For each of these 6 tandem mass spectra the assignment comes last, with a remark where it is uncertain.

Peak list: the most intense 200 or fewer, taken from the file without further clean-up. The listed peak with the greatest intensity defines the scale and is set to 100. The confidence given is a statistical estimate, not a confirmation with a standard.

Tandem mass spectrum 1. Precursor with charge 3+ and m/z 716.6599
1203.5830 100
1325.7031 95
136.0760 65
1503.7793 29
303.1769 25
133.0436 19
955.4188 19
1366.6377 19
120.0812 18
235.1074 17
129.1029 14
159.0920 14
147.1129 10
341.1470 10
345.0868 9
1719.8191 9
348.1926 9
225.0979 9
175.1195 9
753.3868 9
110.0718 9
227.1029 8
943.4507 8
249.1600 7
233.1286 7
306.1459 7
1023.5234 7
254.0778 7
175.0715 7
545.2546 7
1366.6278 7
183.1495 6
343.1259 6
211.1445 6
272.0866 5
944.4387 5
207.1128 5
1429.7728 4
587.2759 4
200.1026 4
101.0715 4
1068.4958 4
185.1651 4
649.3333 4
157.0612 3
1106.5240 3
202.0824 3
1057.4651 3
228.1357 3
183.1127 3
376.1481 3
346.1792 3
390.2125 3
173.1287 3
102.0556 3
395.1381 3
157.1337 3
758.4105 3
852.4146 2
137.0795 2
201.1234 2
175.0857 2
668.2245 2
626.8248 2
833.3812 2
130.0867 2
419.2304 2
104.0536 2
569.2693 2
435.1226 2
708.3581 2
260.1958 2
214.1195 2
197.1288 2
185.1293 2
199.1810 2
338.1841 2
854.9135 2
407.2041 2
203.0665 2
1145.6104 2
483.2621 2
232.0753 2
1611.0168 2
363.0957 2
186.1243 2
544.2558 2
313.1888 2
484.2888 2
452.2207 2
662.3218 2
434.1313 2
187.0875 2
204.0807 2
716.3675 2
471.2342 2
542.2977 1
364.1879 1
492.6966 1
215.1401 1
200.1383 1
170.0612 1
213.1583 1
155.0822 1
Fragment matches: 147.1129 y1, 260.1958 y2, 484.2888 y4, 943.4507 y8, 1106.5240 y9, 1203.5830 y10, 1366.6377 y11, 203.0665 b2, 363.0957 b3, 434.1313 b4, 668.2245 b6, 129.1029 y1-18, 130.0867 y1-17, 545.2546 y9-17^2+, 345.0868 b3-18, 175.0715 a2, 306.1459 internal AYA, 348.1926 internal YAL, 376.1481 internal PYD, 395.1381 internal C(+57.02)AY, 419.2304 internal AYAL, 110.0718 H immonium, 133.0436 C(cam) immonium, 136.0760 Y immonium, 137.0795 Y immonium M+1
Matches:
1. DSC(+57.02)AYALYPYDAC(+57.02)LSHLK as its M+1 isotope (prob. 0.99)
Protein: RNA binding protein, putative (Tb10.61.1690, Q388B3)
Organism: Trypanosoma brucei

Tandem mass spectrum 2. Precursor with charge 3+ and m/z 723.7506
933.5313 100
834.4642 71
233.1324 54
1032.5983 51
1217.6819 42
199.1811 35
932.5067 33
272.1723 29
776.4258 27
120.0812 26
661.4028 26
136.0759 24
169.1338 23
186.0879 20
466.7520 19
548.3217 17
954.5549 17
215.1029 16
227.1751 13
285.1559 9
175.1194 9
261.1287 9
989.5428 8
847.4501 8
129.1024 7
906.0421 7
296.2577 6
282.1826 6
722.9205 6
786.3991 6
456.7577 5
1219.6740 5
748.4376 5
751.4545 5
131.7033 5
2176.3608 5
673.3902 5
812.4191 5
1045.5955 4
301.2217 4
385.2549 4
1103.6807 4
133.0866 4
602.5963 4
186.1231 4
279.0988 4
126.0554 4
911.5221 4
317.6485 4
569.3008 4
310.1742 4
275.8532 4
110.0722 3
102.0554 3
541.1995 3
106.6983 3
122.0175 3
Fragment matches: 932.5067 y8, 466.7520 y8^2+, 1045.5955 y9, 906.0421 y16^2+, 954.5549 y17^2+, 261.1287 b2, 911.5221 b8, 129.1024 y1-18, 233.1324 a2, 110.0722 H immonium, 120.0812 F immonium
Matches:
1. M(+15.99)LPPPLFVVLLPFSHVAFK as its M+1 isotope (prob. 0.60)
2. something else (prob. 0.40)

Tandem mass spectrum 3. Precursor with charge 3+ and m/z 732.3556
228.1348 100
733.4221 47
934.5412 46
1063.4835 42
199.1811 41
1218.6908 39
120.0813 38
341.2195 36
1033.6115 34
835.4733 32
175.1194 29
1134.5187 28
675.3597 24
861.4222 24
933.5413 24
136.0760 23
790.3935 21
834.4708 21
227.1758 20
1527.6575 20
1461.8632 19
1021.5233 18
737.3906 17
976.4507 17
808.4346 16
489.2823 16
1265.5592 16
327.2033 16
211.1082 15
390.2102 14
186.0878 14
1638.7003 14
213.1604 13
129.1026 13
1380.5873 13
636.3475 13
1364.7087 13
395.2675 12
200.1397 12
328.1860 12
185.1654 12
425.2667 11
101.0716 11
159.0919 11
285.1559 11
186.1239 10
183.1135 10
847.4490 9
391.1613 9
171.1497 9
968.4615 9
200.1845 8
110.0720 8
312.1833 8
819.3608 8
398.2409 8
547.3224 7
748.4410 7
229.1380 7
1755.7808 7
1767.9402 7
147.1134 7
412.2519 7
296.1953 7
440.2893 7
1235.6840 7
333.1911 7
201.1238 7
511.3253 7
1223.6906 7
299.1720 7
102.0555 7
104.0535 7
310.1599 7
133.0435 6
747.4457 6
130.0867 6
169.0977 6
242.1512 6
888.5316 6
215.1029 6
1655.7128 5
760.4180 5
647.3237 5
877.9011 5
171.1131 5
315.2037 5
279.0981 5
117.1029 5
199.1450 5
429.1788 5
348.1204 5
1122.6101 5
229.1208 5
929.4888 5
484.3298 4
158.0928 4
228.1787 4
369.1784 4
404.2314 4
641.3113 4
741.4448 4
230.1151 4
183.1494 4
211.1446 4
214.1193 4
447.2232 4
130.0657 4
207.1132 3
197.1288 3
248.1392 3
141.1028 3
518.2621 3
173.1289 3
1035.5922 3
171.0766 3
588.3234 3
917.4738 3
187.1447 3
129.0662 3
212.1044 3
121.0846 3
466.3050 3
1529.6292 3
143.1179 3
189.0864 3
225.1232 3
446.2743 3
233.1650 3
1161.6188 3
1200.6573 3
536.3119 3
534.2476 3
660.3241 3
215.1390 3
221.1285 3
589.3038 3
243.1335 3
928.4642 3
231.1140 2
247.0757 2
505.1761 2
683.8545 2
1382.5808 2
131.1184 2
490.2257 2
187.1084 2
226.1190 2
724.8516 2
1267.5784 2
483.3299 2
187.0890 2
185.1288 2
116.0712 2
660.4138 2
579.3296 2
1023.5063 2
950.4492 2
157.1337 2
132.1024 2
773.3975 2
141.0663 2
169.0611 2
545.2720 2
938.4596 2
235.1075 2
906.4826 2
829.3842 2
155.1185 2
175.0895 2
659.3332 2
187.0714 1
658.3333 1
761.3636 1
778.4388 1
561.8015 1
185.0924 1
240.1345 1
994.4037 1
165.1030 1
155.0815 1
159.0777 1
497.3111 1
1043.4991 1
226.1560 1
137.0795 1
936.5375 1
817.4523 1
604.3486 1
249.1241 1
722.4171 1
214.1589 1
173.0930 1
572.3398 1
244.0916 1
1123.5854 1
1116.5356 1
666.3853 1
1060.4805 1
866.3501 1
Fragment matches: 175.1194 y1, 312.1833 y2, 425.2667 y3, 588.3234 y4, 675.3597 y5, 790.3935 y6, 861.4222 y7, 976.4507 y8, 1063.4835 y9, 1134.5187 y10, 1265.5592 y11, 1380.5873 y12, 1527.6575 y13, 1655.7128 y14, 877.9011 y15^2+, 228.1348 b2, 341.2195 b3, 440.2893 b4, 158.0928 y1-17, 658.3333 y5-17, 1638.7003 y14-17, 819.3608 y14-18^2+, 211.1082 b2-17, 200.1397 a2, 327.2033 internal NLV, 391.1613 internal QFD, 101.0716 Q immonium, 104.0535 M immonium, 110.0720 H immonium, 120.0813 F immonium, 136.0760 Y immonium, 121.0846 F immonium M+1, 137.0795 Y immonium M+1, 229.1380 b2 M+1, 659.3332 y5-17 M+1
Matches:
1. INLVVQFDMASDADSYLHR as its M+1 isotope (prob. 0.99)
Protein: RNA helicase (Tb10.70.7730, Q38CI6)
Organism: Trypanosoma brucei

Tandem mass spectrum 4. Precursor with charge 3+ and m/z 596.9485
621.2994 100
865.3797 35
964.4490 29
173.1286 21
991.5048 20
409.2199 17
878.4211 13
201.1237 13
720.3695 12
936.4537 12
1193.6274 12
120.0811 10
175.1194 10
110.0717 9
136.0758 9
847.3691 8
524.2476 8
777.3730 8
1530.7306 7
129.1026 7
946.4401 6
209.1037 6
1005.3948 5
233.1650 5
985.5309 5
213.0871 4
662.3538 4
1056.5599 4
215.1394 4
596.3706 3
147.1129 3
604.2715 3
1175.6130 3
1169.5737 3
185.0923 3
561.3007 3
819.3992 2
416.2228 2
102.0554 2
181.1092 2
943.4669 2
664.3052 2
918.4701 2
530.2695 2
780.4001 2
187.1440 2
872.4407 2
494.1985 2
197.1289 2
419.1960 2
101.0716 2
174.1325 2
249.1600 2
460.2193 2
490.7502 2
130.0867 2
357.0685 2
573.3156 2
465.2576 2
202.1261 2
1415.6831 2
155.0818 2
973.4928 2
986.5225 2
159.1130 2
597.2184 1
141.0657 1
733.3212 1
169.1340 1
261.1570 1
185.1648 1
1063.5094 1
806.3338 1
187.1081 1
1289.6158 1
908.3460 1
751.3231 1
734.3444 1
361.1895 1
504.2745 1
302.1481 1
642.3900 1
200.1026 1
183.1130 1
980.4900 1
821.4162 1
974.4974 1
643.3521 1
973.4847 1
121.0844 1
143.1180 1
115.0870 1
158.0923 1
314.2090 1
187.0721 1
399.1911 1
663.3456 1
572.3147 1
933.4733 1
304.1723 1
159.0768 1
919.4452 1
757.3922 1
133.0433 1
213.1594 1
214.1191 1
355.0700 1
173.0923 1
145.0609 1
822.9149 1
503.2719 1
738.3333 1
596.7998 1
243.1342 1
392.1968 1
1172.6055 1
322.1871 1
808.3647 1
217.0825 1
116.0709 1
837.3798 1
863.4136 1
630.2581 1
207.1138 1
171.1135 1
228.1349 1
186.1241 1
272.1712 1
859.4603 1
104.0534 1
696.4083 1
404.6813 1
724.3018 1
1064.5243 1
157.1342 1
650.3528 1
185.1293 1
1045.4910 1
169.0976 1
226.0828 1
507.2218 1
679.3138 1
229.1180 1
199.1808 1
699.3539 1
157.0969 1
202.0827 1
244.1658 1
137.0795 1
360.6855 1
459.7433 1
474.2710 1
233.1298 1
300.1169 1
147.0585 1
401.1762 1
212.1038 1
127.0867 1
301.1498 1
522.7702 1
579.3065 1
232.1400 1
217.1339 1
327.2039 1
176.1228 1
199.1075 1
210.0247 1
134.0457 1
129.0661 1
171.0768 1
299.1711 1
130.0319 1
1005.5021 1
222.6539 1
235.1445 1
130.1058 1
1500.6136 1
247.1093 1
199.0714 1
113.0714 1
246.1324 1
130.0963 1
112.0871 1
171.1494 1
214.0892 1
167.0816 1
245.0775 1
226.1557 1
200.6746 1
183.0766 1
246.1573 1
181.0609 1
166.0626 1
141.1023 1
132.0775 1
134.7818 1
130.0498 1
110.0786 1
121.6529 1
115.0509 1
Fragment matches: 175.1194 y1, 322.1871 y2, 409.2199 y3, 524.2476 y4, 621.2994 y5, 720.3695 y6, 360.6855 y6^2+, 933.4733 y9, 187.0721 b2, 300.1169 b5^2+, 158.0923 y1-17, 392.1968 y3-17, 507.2218 y4-17, 604.2715 y5-17, 302.1481 y5-18^2+, 1172.6055 y12-18, 751.3231 b7-18, 102.0554 a1, 159.0768 a2, 202.0827 internal SGG, 214.1191 internal GGV, 301.1498 internal SGGV, 399.1911 internal VPDS, 104.0534 M immonium, 110.0717 H immonium, 112.0871 R-17 immonium, 120.0811 F immonium, 121.0844 F immonium M+1, 176.1228 y1 M+1
Matches:
1. EGMH(+57.02)SGLSGGVVPDSFR (prob. 0.30)
2. (+57.02)-EGMHSGLSGGVVPDSFR (prob. 0.05)
3. something else (prob. 0.65)

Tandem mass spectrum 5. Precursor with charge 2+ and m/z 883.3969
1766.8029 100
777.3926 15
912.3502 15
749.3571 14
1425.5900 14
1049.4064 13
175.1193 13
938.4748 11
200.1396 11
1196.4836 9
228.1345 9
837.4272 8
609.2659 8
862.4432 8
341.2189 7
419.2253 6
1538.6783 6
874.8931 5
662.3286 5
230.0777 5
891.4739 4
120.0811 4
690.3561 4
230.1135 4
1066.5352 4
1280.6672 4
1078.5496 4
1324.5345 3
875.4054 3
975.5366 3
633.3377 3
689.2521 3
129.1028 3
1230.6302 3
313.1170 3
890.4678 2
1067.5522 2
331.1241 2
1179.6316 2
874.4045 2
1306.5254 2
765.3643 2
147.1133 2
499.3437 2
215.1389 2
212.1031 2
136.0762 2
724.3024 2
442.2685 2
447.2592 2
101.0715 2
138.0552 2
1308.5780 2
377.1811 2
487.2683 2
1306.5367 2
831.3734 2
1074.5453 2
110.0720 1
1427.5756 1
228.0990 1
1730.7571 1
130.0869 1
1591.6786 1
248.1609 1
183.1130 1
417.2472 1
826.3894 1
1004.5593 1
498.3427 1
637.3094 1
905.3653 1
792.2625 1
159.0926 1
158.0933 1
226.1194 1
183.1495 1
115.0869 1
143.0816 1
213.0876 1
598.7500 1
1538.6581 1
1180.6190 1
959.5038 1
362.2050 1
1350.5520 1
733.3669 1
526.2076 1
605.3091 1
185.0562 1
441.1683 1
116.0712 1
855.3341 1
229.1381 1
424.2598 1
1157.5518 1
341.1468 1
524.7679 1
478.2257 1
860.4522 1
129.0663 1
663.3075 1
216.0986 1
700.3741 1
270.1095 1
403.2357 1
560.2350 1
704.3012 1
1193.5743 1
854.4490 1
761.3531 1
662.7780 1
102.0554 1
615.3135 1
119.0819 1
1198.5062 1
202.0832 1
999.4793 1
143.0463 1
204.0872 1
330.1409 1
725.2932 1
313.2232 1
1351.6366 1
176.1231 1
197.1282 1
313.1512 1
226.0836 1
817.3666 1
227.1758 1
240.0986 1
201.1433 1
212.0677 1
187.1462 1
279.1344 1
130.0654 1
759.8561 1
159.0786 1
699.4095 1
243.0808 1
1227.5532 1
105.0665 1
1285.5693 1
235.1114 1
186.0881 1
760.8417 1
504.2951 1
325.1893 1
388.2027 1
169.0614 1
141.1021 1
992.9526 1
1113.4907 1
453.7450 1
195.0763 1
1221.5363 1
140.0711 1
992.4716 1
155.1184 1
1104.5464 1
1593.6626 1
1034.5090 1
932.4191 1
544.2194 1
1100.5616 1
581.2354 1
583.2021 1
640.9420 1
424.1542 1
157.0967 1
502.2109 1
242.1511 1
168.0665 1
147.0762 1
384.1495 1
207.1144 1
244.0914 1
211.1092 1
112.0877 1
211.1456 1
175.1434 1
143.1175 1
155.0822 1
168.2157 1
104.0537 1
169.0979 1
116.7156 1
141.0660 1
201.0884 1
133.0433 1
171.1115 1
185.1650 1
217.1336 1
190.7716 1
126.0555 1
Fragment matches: 175.1193 y1, 377.1811 y3, 478.2257 y4, 609.2659 y5, 724.3024 y6, 855.3341 y7, 912.3502 y8, 1049.4064 y9, 1196.4836 y10, 598.7500 y10^2+, 1324.5345 y11, 662.7780 y11^2+, 1425.5900 y12, 1538.6783 y13, 826.3894 y14^2+, 228.1345 b2, 341.2189 b3, 442.2685 b4, 854.4490 b7, 1157.5518 b10, 1591.6786 b14, 158.0933 y1-17, 1306.5254 y11-18, 704.3012 y12-18^2+, 760.8417 y13-18^2+, 817.3666 y14-18^2+, 211.1092 b2-17, 424.2598 b4-18, 700.3741 b6-17, 837.4272 b7-17, 200.1396 a2, 313.2232 a3, 874.4045 precursor-18^2+, 874.8931 precursor-17^2+, 101.0715 Q immonium, 104.0537 M immonium, 110.0720 H immonium, 112.0877 R-17 immonium, 120.0811 F immonium, 176.1231 y1 M+1, 201.1433 a2 M+1, 229.1381 b2 M+1
Matches:
1. NLLTQFHGMDMTSDR (prob. 0.90)
Mass error: -7.4 ppm

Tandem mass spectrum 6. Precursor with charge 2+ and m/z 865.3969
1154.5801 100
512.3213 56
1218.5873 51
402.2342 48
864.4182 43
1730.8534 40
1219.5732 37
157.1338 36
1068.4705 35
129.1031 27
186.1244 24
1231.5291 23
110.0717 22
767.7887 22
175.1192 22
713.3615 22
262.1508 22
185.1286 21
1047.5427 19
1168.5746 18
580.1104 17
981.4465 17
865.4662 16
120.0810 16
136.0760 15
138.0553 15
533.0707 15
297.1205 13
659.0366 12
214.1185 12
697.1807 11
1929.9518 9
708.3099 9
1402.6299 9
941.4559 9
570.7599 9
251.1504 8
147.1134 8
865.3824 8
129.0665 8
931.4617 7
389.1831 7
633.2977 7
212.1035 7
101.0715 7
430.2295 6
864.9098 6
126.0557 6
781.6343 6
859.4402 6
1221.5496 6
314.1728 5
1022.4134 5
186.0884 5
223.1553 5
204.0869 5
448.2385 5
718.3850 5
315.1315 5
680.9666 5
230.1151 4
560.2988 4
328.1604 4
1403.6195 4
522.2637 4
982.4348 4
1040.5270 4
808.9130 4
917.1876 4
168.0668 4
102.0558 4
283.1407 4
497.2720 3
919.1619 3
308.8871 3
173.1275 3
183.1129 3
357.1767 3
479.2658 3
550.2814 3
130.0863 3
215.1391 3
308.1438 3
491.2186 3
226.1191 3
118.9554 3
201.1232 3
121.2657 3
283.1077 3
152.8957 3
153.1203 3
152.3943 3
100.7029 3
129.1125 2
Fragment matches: 175.1192 y1, 262.1508 y2, 491.2186 y4, 633.2977 y6, 931.4617 y9, 1402.6299 y13, 214.1185 b2, 328.1604 b3, 1221.5496 b12-18, 186.1244 a2, 129.1125 R immonium
Matches:
1. NVNPDC(+57.02)VNALAANN(+0.98)SR (prob. 0.20)
2. NVNPDC(+57.02)VNALAAN(+0.98)NSR (prob. 0.10)
3. something else (prob. 0.70)

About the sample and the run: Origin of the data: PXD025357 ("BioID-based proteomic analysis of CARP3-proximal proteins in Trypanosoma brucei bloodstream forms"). The origin of the sample is Trypanosoma brucei. Peptides were generated by digestion with trypsin. The mass spectrometer used for acquisition was Q Exactive. The software merged each recognised isotope cluster into one peak at charge 1.